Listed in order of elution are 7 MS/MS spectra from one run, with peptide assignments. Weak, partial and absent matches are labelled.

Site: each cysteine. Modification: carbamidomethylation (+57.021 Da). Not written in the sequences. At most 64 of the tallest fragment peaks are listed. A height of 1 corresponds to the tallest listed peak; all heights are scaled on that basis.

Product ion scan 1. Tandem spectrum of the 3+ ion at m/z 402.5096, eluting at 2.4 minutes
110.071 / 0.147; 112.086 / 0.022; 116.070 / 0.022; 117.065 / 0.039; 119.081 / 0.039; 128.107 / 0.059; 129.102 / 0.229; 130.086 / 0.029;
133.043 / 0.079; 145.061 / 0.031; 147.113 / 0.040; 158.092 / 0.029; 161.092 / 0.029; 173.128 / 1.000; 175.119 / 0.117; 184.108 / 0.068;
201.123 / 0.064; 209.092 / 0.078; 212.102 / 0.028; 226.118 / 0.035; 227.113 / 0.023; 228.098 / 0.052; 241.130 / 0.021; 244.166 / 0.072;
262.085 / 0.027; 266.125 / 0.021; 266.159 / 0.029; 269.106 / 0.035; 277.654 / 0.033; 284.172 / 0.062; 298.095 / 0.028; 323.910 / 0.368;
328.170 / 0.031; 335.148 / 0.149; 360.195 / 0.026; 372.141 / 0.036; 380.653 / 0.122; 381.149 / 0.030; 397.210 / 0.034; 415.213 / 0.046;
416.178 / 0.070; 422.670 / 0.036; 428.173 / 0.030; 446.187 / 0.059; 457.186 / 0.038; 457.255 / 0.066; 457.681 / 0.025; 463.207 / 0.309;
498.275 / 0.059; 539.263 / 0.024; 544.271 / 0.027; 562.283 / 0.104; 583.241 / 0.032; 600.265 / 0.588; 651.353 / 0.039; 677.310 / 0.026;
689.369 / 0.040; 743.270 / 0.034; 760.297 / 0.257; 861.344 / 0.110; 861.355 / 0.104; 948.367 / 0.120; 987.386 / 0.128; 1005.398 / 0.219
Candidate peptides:
1) SLGSTCHQCR (prob. 0.99)
Peak labels: y1+ = 175.119; y2+ = 335.148; y3+ = 463.207; y4+ = 600.265; y5+ = 760.297; y5++ = 380.653; y6+ = 861.344; y7+ = 948.367; y8+ = 1005.398; b2+ = 201.123; y1-NH3+ = 158.092; y4-NH3+ = 583.241; y5-NH3+ = 743.270; y5-NH3++ = 372.141; y8-H2O+ = 987.386; a2+ = 173.128; internal GS-CO = 117.065; internal GS = 145.061; internal TC = 262.085; internal HQ = 266.125; internal CH = 298.095; imm. H = 110.071; imm. R-NH3 = 112.086; imm. C(cam) = 133.043

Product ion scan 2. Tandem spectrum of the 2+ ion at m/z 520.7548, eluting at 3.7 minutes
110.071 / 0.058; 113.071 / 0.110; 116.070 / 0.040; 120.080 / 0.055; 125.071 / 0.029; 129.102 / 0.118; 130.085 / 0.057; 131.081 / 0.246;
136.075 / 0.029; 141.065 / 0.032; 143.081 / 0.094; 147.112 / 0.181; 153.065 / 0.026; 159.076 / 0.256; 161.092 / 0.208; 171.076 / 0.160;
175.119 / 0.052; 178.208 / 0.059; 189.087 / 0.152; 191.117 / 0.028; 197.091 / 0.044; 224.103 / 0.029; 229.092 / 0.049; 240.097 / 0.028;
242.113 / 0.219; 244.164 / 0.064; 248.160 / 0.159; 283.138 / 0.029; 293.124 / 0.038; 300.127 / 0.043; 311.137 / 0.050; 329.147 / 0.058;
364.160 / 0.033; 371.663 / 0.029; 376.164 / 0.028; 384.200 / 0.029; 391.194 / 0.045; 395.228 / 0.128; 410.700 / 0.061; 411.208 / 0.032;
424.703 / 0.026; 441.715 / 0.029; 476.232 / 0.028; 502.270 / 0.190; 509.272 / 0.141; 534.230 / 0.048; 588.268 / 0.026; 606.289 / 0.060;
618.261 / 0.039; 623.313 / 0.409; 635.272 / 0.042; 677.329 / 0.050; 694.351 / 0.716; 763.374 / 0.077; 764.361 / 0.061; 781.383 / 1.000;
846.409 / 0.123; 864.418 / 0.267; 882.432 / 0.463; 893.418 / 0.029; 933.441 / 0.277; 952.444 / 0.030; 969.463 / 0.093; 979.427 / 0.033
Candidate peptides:
1) ASTSANNFTK (prob. 0.99)
Peak labels: y1+ = 147.112; y2+ = 248.160; y3+ = 395.228; y4+ = 509.272; y5+ = 623.313; y6+ = 694.351; y7+ = 781.383; y7++ = 391.194; y8+ = 882.432; y8++ = 441.715; y9+ = 969.463; b2+ = 159.076; y1-H2O+ = 129.102; y1-NH3+ = 130.085; y5-NH3+ = 606.289; y6-NH3+ = 677.329; y7-H2O+ = 763.374; y7-NH3+ = 764.361; y8-H2O+ = 864.418; y9-NH3+ = 952.444; y9-H2O++ = 476.232; b2-H2O+ = 141.065; b3-H2O+ = 242.113; b4-H2O+ = 329.147; a2+ = 131.081; internal ST-CO = 161.092; internal ST-H2O = 171.076; internal ST = 189.087; internal NN = 229.092; internal ANN = 300.127; internal NNF = 376.164; imm. F = 120.080

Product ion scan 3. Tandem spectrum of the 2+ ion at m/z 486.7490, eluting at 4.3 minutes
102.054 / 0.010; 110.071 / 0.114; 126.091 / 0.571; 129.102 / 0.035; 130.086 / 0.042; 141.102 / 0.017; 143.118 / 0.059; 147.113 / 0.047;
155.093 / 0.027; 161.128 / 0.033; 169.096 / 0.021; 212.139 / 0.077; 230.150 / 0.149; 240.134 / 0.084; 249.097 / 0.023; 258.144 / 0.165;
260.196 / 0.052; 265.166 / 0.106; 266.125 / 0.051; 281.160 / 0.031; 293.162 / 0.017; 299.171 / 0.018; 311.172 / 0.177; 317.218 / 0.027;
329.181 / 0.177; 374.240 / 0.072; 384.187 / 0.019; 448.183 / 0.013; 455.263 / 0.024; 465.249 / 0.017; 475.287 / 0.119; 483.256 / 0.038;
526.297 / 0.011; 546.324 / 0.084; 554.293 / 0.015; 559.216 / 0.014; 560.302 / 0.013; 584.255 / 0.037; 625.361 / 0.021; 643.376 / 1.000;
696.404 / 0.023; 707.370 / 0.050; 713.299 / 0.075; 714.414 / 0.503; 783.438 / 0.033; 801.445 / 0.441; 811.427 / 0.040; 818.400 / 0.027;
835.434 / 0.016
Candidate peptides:
1) HQFGNEIK (prob. 0.90)
Peak labels: y1+ = 147.113; y2+ = 260.196; y5+ = 560.302; y6+ = 707.370; y7+ = 835.434; b2+ = 266.125; b5+ = 584.255; b6+ = 713.299; y1-H2O+ = 129.102; y1-NH3+ = 130.086; y7-NH3+ = 818.400; b2-NH3+ = 249.097; imm. E = 102.054; imm. H = 110.071

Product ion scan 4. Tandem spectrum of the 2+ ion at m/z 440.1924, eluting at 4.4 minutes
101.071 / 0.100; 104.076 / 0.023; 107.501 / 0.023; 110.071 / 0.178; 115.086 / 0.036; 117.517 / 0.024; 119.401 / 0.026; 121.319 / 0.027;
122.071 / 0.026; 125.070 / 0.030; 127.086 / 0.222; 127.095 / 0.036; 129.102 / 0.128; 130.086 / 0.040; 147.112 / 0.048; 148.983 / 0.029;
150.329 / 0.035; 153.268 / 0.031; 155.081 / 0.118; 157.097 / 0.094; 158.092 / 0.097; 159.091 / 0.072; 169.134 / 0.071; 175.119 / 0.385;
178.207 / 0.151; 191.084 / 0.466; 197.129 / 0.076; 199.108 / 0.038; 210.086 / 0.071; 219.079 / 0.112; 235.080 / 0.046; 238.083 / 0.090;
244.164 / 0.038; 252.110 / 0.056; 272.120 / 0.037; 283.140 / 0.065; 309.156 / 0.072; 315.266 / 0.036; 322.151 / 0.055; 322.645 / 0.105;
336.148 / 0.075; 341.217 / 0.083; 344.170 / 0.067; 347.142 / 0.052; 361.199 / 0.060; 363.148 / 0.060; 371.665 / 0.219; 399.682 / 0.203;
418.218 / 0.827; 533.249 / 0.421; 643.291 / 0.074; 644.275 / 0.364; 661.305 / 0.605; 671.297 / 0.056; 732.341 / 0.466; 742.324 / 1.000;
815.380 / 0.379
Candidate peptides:
1) M[Oxidation]AQDGWR (prob. 0.99)
Peak labels: y1+ = 175.119; y2+ = 361.199; y3+ = 418.218; y4+ = 533.249; y5+ = 661.305; y6+ = 732.341; b2+ = 219.079; b3+ = 347.142; y1-NH3+ = 158.092; y2-NH3+ = 344.170; y5-H2O+ = 643.291; y5-NH3+ = 644.275; y5-H2O++ = 322.151; y5-NH3++ = 322.645; b2-CH4SO+ = 155.081; b3-CH4SO+ = 283.140; a2+ = 191.084; imm. Q = 101.071; imm. W = 159.091

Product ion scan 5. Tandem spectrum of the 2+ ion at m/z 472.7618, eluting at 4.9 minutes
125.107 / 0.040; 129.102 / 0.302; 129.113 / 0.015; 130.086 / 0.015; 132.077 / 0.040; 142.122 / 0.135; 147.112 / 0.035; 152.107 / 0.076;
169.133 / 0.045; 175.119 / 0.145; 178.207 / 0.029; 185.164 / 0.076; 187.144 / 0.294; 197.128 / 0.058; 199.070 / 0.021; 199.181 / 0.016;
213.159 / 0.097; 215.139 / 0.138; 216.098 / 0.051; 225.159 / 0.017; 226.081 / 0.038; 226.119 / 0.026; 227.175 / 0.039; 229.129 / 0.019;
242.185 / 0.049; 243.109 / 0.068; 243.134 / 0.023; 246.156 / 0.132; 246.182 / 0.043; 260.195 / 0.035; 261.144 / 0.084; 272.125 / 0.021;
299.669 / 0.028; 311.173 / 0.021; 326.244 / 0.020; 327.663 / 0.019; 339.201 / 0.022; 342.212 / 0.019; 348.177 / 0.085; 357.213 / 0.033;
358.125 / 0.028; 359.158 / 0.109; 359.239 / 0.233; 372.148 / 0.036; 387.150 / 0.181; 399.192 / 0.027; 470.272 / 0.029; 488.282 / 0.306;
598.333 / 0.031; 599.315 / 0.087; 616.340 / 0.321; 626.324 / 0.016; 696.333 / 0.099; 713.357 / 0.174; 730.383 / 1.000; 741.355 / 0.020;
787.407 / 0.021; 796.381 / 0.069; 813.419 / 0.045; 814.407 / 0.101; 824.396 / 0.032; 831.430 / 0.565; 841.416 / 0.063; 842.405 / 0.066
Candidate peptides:
1) LTNQELAR (prob. 0.99)
Peak labels: y1+ = 175.119; y2+ = 246.156; y3+ = 359.239; y4+ = 488.282; y5+ = 616.340; y6+ = 730.383; y7+ = 831.430; b2+ = 215.139; y2-NH3+ = 229.129; y3-NH3+ = 342.212; y4-H2O+ = 470.272; y5-H2O+ = 598.333; y5-NH3+ = 599.315; y5-H2O++ = 299.669; y6-NH3+ = 713.357; y7-H2O+ = 813.419; y7-NH3+ = 814.407; b2-H2O+ = 197.128; b3-H2O+ = 311.173; a2+ = 187.144; internal TN = 216.098; internal NQ = 243.109; internal EL = 243.134; internal NQE = 372.148; imm. R = 129.113

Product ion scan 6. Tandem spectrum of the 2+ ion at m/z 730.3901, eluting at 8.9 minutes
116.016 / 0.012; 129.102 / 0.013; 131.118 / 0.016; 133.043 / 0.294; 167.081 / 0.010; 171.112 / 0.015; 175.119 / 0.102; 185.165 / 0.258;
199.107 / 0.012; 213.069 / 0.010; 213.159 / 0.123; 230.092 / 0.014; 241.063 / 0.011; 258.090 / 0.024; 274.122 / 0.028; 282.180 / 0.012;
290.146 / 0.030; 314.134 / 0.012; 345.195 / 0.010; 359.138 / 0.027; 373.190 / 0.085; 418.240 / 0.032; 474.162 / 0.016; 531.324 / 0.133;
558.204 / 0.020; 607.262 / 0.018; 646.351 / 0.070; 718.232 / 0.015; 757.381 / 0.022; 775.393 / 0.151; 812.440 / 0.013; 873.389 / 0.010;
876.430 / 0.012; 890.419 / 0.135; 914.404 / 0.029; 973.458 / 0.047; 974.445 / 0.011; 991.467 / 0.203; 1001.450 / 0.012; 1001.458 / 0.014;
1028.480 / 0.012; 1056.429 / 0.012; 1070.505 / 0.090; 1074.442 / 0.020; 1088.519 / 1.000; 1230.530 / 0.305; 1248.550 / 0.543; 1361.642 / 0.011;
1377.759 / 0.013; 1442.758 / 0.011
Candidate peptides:
1) QTLIQHFQAM[Oxidation]VK (prob. 0.60)
Peak labels: y7+ = 876.430; y1-H2O+ = 129.102; y7-CH4SO+ = 812.440

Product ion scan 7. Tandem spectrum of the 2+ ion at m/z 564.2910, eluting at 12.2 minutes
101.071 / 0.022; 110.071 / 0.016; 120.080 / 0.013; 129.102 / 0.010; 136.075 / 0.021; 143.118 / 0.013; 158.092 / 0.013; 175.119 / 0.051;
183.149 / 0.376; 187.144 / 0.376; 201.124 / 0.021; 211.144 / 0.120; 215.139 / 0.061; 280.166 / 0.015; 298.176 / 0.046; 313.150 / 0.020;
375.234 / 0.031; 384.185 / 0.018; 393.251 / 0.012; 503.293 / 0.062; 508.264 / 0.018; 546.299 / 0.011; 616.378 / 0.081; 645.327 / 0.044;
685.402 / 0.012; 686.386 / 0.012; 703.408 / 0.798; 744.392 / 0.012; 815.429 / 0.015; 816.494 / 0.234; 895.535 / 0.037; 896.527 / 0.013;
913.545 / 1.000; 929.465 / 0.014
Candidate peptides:
1) [Acetyl]-GVNAVHWFR (prob. 0.90)
Peak labels: y1+ = 175.119; y3+ = 508.264; y4+ = 645.327; y5+ = 744.392; y6+ = 815.429; y7+ = 929.465; b3+ = 313.150; b4+ = 384.185; y1-NH3+ = 158.092; imm. H = 110.071; imm. F = 120.080

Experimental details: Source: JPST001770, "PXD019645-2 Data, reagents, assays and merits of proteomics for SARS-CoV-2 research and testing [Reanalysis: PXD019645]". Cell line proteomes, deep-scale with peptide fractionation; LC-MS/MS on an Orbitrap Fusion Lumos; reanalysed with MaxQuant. Peptides were produced with trypsin as the protease. Data were collected on Orbitrap Fusion Lumos.